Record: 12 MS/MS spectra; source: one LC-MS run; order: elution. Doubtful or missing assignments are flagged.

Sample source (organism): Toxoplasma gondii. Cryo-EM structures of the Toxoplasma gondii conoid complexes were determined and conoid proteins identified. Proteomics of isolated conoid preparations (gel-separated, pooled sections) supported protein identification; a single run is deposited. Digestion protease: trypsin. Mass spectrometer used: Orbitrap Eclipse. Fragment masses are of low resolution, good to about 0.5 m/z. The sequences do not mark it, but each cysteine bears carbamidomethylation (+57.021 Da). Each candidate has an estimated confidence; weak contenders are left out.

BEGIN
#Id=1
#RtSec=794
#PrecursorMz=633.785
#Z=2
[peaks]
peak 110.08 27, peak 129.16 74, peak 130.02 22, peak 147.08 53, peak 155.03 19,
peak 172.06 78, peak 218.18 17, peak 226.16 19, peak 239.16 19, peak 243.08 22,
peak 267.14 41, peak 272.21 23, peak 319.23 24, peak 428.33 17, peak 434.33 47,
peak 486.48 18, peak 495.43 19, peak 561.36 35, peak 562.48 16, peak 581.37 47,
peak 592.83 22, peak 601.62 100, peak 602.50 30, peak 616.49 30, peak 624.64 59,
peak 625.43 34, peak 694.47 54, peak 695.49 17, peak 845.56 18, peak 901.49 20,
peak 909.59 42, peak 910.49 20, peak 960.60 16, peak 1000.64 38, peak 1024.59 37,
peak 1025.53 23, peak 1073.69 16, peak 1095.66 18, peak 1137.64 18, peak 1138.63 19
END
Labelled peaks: 147.08 (y1) | 218.18 (y2) | 319.23 (y3) | 434.33 (y4) | 581.37 (y5) | 694.47 (y6) | 909.59 (y8) | 1024.59 (y9) | 1095.66 (y10) | 172.06 (b2) | 243.08 (b3) | 129.16 (y1-H2O) | 155.03 (b2-NH3) | 226.16 (b3-NH3) | 428.33 (b5-NH3) | 624.64 (prec-H2O++) | 695.49 (y6 isotope) | 910.49 (y8 isotope) | 1025.53 (y9 isotope)
ID: GNADSQLM(ox)N(deam)TAK (confident, 99%)
Matched intensity: 54%; Protein match: ADP/ATP translocase (TGME49_249900, A0A125YLS6); Observed mass: 1265.555 Da

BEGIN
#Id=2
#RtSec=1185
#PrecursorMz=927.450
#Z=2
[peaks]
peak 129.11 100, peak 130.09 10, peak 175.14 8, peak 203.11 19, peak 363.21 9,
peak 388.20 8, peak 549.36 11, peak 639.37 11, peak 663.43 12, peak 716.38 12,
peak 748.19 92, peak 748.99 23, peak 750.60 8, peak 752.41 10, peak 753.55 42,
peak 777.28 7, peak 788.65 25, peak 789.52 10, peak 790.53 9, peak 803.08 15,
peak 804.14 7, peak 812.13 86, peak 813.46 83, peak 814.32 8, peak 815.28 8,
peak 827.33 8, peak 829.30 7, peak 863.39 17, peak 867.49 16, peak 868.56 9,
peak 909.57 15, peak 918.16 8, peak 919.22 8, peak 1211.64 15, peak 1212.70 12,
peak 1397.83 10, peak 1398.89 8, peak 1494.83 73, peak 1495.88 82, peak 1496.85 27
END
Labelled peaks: 175.14 (y1) | 388.20 (y3) | 867.49 (y7) | 1211.64 (y10) | 1397.83 (y12) | 1494.83 (y13) | 748.19 (y13++) | 812.13 (y14++) | 803.08 (y14-H2O++) | 203.11 (a2) | 918.16 (prec-H2O++) | 868.56 (y7 isotope) | 1212.70 (y10 isotope) | 1398.89 (y12 isotope) | 1495.88 (y13 isotope)
ID: MVKPGESQESQTYVNR picked at isotope +1 (probable, 90%)
Matched intensity: 49%; Protein match: Uncharacterized protein (TGME49_209890, A0A125YZQ5); Observed mass: 1852.885 Da (M+1 peak)

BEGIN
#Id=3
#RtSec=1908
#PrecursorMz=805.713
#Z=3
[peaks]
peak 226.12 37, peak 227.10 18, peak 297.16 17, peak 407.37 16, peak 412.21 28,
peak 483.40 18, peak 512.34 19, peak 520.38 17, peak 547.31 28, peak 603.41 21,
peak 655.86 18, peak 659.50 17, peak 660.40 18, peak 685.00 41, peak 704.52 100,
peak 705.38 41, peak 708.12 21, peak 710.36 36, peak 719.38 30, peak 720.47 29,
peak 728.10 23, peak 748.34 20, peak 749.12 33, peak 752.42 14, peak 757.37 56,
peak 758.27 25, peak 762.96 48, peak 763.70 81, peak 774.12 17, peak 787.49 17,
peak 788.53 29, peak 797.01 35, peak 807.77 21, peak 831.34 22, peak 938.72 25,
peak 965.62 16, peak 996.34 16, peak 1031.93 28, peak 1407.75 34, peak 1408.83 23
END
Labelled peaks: 603.41 (y7) | 965.62 (y11) | 483.40 (y11++) | 655.86 (y14++) | 1407.75 (y15) | 704.52 (y15++) | 831.34 (y18++) | 938.72 (y21++) | 996.34 (y22++) | 1031.93 (y23++) | 226.12 (b3) | 659.50 (b15-H2O++) | 512.34 (a6) | 1408.83 (y15 isotope)
ID: GAPQAN(deam)GGTGPVPETDGPHAVGASGGR (possible, 60%)
Observed mass: 2414.117 Da

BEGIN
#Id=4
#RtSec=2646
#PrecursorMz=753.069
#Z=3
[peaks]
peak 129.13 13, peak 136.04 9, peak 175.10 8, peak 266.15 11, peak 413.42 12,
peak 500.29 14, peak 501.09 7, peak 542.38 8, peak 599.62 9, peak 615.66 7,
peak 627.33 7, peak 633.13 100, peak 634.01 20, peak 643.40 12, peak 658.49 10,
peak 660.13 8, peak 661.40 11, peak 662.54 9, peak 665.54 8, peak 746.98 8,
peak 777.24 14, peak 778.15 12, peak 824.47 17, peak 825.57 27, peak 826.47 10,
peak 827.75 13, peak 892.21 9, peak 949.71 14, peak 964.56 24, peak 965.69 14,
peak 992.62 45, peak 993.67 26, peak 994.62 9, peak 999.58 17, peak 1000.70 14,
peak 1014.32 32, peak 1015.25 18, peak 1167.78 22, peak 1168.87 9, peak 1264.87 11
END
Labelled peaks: 175.10 (y1) | 999.58 (y9) | 500.29 (y9++) | 1167.78 (y11) | 1264.87 (y12) | 633.13 (y12++) | 661.40 (b6) | 824.47 (b7) | 992.62 (b9) | 643.40 (b6-H2O) | 129.13 (a1) | 964.56 (a9) | 746.98 (prec-H2O+++) | 136.04 (imm. Y) | 993.67 (b9 isotope) | 1000.70 (y9 isotope) | 1168.87 (y11 isotope)
ID: RSGNVFYPAPPAPTGQAELKR picked at isotope +1 (probable, 90%)
Matched intensity: 56%; Protein match: Uncharacterized protein (TGME49_274160, S8F5F5); Observed mass: 2256.185 Da (M+1 peak)

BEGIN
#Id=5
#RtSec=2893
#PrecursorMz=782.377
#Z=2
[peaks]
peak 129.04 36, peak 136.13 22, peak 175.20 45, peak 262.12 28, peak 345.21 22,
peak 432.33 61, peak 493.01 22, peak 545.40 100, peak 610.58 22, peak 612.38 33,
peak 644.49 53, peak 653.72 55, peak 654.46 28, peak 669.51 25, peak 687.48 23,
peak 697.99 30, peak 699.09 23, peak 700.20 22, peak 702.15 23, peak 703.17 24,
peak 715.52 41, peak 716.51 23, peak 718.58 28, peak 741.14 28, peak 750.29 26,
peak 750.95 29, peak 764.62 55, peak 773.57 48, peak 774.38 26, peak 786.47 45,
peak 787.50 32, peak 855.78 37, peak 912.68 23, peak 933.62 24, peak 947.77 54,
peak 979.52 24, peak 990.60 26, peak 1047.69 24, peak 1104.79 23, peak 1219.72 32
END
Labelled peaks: 175.20 (y1) | 262.12 (y2) | 432.33 (y4) | 545.40 (y5) | 644.49 (y6) | 715.52 (y7) | 786.47 (y8) | 933.62 (y9) | 990.60 (y10) | 1047.69 (y11) | 1104.79 (y12) | 1219.72 (y13) | 610.58 (y13++) | 653.72 (y14++) | 718.58 (y15++) | 129.04 (b2) | 345.21 (b4) | 750.29 (a9) | 773.57 (prec-H2O++) | 716.51 (y7 isotope)
ID: AGESN(deam)GGGM(ox)AAVLGLSR (confident, 98%)
Matched intensity: 57%; Protein match: Acyl transferase domain-containing protein (TGME49_225990, S8EUJ1); Observed mass: 1562.739 Da

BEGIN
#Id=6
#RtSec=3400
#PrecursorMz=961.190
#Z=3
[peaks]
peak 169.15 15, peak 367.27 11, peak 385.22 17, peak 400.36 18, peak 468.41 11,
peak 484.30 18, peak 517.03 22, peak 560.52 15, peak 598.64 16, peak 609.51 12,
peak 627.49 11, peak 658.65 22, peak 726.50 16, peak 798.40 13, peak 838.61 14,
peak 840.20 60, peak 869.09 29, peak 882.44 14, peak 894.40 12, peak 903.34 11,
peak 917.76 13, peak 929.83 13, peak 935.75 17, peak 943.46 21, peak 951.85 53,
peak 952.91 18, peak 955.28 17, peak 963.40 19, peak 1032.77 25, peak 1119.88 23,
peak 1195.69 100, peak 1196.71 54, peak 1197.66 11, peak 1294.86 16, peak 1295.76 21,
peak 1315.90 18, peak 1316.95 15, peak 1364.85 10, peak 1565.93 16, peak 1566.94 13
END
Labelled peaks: 838.61 (y8) | 935.75 (y9) | 468.41 (y9++) | 1032.77 (y10) | 517.03 (y10++) | 1119.88 (y11) | 560.52 (y11++) | 1315.90 (y13) | 658.65 (y13++) | 894.40 (y25+++) | 1565.93 (b14) | 917.76 (y9-H2O) | 955.28 (prec-H2O+++) | 1316.95 (y13 isotope) | 1566.94 (b14 isotope)
ID: EASQEVQLVNRDPVPVSPPPKAPGQLK picked at isotope +1 (possible, 40%) / EASQEVQLVN(deam)RDPVPVSPPPKAPGQLK (unlikely, 5%) / EASQ(deam)EVQLVNRDPVPVSPPPKAPGQLK (unlikely, 5%)
Observed mass: 2880.548 Da (M+1 peak)

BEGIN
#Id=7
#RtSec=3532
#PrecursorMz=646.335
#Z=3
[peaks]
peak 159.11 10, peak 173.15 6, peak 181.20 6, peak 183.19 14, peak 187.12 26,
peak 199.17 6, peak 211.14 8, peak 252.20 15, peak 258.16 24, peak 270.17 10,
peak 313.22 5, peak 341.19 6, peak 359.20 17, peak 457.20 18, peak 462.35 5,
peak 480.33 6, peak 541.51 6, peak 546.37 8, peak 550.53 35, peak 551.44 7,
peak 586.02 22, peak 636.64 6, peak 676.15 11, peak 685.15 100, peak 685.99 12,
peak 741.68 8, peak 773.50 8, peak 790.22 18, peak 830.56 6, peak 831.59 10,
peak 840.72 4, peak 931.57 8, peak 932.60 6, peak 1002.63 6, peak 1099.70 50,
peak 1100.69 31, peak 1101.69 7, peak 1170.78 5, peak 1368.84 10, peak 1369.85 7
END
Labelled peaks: 546.37 (y4) | 773.50 (y7) | 931.57 (y9) | 1002.63 (y10) | 1099.70 (y11) | 550.53 (y11++) | 1170.78 (y12) | 586.02 (y12++) | 636.64 (y13++) | 1368.84 (y14) | 685.15 (y14++) | 457.20 (y14+++) | 741.68 (y15++) | 790.22 (y16++) | 840.72 (y17++) | 187.12 (b2) | 258.16 (b3) | 359.20 (b4) | 676.15 (y14-H2O++) | 831.59 (y17-H2O++) | 341.19 (b4-H2O) | 159.11 (a2) | 932.60 (y9 isotope) | 1100.69 (y11 isotope) | 1369.85 (y14 isotope)
ID: DAATPLPTAPAGTGAVFHSR (confident, 99%)
Matched intensity: 79%; Protein match: Transmembrane protein (TGME49_200310, A0A125YGK0); Observed mass: 1935.983 Da

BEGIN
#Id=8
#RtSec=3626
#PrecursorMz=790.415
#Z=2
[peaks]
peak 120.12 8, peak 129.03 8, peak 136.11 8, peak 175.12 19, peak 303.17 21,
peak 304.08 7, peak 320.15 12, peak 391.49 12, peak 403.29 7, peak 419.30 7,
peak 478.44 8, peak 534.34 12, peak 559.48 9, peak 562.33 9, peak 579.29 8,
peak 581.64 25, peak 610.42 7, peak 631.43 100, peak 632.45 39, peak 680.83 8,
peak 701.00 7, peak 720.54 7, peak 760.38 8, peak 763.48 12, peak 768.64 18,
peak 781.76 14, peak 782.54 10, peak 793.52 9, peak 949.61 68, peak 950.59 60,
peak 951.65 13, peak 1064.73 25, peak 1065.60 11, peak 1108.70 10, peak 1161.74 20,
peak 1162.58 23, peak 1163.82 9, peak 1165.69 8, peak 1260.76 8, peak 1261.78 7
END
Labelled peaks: 175.12 (y1) | 579.29 (y5) | 763.48 (y7) | 949.61 (y9) | 1064.73 (y10) | 1161.74 (y11) | 581.64 (y11++) | 1260.76 (y12) | 320.15 (b2) | 419.30 (b3) | 631.43 (b5) | 562.33 (y5-NH3) | 303.17 (b2-NH3) | 391.49 (a3) | 781.76 (prec-H2O++) | 120.12 (imm. F) | 632.45 (b5 isotope) | 1065.60 (y10 isotope) | 1261.78 (y12 isotope)
ID: YRVPN(deam)GELAFGTVR (confident, 99%)
Matched intensity: 62%; Protein match: PDI family protein (TGME49_225790, A0A125YFI4); Observed mass: 1578.815 Da

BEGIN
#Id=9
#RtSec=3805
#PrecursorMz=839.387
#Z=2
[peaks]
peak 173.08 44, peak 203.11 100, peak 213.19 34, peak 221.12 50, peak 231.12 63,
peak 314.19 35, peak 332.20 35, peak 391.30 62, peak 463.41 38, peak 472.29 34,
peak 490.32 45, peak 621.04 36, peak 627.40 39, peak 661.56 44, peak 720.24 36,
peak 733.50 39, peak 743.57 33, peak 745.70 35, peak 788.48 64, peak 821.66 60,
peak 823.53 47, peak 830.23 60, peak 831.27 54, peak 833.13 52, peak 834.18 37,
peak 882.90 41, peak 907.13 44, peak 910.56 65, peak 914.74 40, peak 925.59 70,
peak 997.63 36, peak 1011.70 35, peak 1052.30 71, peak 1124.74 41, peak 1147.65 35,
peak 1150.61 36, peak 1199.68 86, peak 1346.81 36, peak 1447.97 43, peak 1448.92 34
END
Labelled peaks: 391.30 (y3) | 490.32 (y4) | 823.53 (y7) | 910.56 (y8) | 997.63 (y9) | 1199.68 (y11) | 1346.81 (y12) | 231.12 (b2) | 332.20 (b3) | 213.19 (b2-H2O) | 314.19 (b3-H2O) | 203.11 (a2) | 830.23 (prec-H2O++)
ID: VMTFSDSSGYIVN(deam)EK (probable, 90%)
Matched intensity: 37%; Protein match: glutamate dehydrogenase (NADP(+)) (TGME49_293180, A0A125YZM4); Observed mass: 1676.759 Da

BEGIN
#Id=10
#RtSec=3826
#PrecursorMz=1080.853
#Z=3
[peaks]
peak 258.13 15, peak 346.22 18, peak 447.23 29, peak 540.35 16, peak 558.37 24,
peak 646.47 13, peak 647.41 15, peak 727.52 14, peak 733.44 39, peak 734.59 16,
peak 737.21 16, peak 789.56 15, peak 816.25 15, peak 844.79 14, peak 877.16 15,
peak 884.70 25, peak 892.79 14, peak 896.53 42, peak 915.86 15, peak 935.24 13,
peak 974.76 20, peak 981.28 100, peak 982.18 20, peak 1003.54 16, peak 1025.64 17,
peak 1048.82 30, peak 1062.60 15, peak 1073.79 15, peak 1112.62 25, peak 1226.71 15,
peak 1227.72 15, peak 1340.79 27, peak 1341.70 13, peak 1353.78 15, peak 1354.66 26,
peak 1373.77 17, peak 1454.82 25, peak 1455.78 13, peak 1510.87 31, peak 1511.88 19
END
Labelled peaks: 346.22 (y3) | 646.47 (y6) | 733.44 (y7) | 896.53 (y8) | 1025.64 (y9) | 1112.62 (y10) | 1226.71 (y11) | 1340.79 (y12) | 727.52 (y13++) | 1510.87 (y14) | 884.70 (y17++) | 558.37 (b6) | 789.56 (b9) | 1073.79 (b13) | 1373.77 (b16) | 737.21 (b17++) | 540.35 (b6-H2O) | 1454.82 (b17-H2O) | 734.59 (y7 isotope) | 1227.72 (y11 isotope) | 1455.78 (b17-H2O isotope) | 1511.88 (y14 isotope)
ID: LSASQASSGAGGVEGNVGSLGLNNSEYSAQTAQK picked at isotope +1 (confident, 98%)
Matched intensity: 54%; Protein match: DUF803 domain-containing protein (TGME49_312622, S8EUE6); Observed mass: 3239.537 Da (M+1 peak)

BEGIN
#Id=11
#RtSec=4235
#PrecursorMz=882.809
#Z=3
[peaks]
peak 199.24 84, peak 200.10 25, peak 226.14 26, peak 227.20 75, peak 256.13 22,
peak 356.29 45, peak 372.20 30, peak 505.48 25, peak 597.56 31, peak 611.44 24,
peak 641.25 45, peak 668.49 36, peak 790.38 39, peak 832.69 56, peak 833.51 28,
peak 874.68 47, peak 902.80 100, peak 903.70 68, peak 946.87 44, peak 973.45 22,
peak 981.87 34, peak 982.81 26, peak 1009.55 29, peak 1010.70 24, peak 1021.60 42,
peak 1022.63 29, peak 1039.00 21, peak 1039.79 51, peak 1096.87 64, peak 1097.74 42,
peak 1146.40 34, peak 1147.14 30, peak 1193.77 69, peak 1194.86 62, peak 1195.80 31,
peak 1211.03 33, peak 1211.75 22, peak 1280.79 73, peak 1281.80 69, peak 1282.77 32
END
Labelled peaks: 372.20 (y4) | 1009.55 (y10) | 505.48 (y10++) | 1193.77 (y12) | 597.56 (y12++) | 1280.79 (y13) | 641.25 (y13++) | 790.38 (y17++) | 981.87 (y21++) | 1039.00 (y22++) | 1096.87 (y23++) | 1146.40 (y24++) | 1211.03 (y25++) | 227.20 (b2) | 356.29 (b3) | 199.24 (a2) | 946.87 (y20++ or b20++) | 973.45 (y21-H2O++ or y21-NH3++) | 1194.86 (y12 isotope) | 1281.80 (y13 isotope)
ID: LLEVDNASPQ(deam)GAAVSPSPTGILRPAGK (possible, 40%) / LLEVDN(deam)ASPQGAAVSPSPTGILRPAGK (unlikely, 20%)
The doubt is over which residue is modified.
Observed mass: 2645.405 Da

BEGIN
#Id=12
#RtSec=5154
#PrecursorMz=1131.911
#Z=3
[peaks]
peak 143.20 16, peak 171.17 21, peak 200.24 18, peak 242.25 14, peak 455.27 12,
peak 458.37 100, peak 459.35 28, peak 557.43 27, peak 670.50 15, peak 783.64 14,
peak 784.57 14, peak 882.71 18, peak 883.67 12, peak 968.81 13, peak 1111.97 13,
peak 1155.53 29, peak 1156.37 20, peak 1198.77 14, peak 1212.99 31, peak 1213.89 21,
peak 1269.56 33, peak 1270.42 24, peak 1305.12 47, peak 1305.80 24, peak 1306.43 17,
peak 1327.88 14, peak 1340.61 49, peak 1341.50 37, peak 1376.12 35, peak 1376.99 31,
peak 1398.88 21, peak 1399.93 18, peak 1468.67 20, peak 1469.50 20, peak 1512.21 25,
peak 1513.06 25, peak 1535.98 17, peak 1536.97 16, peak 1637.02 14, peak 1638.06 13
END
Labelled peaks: 458.37 (y4) | 557.43 (y5) | 670.50 (y6) | 783.64 (y7) | 882.71 (y8) | 1198.77 (y11) | 1327.88 (y12) | 1398.88 (y13) | 1535.98 (y14) | 1637.02 (y15) | 968.81 (y18++) | 1212.99 (y23++) | 1269.56 (y24++) | 1305.12 (y25++) | 1340.61 (y26++) | 1376.12 (y27++) | 1512.21 (y30++) | 171.17 (b2) | 242.25 (b3) | 784.57 (b9) | 143.20 (a2) | 1155.53 (y22++ or b24++) | 1468.67 (b30++ or y29++) | 459.35 (y4 isotope) | 883.67 (y8 isotope) | 1399.93 (y13 isotope) | 1536.97 (y14 isotope) | 1638.06 (y15 isotope)
ID: GLAQSGQAAALDSSAEN(deam)LATHAENSDVLLVPSVR picked at isotope +1 (probable, 85%)
Matched intensity: 72%; Protein match: MutS domain protein (MSH1, S8FZK4); Observed mass: 3392.711 Da (M+1 peak)